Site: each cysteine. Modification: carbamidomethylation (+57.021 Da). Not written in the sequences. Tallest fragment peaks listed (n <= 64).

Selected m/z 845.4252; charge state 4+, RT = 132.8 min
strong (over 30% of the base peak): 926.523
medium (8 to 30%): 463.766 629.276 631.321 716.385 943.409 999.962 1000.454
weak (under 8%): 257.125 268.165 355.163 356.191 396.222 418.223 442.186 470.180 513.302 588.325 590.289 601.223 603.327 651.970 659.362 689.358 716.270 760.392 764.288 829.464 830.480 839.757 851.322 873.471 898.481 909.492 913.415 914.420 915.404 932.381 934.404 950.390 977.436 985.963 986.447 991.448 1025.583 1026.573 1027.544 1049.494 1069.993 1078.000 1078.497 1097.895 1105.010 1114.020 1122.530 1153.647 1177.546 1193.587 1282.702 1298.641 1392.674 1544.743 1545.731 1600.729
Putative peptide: GGSMHMYSVKNNFFGGNGIVGAQVPIGAGLGWR
Chance of being right: 0.99
Molecular formula: C151H228N44O41S2 | Calculated monoisotopic mass: 3377.6550 Da | Precursor error: +4.9 ppm | Bonds covered: 19 of 32 | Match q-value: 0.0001 | Measured neutral mass: 3377.672 Da
What each peak is:
internal GAQ: 257.13
internal PIG: 268.17
internal AQVP: 396.22
y3: 418.22
a5: 442.19
y9^2+: 463.77
b5: 470.18
y10^2+: 513.30
y5: 588.33
b6: 601.22
b18^3+: 629.28
y6: 659.36
y7: 716.39
b7: 764.29
y8: 829.46
b8: 851.32
y9-NH3: 909.49
y9: 926.52
b9-H2O: 932.38
b18-H2O^2+: 934.40
b18^2+: 943.41
b9: 950.39
b19-NH3^2+: 991.45
b19^2+: 999.96
y10: 1025.58
b20^2+: 1049.49
b21^2+: 1078.00
b10: 1078.50
b22-NH3^2+: 1105.01
y11: 1153.65
b23^2+: 1177.55
b14: 1600.73

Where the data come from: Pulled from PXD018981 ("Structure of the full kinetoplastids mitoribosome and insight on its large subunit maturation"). The study covers Leishmania tarentolae and Trypanosoma cruzi cruzi. Protease: trypsin. Source instrument: Q Exactive.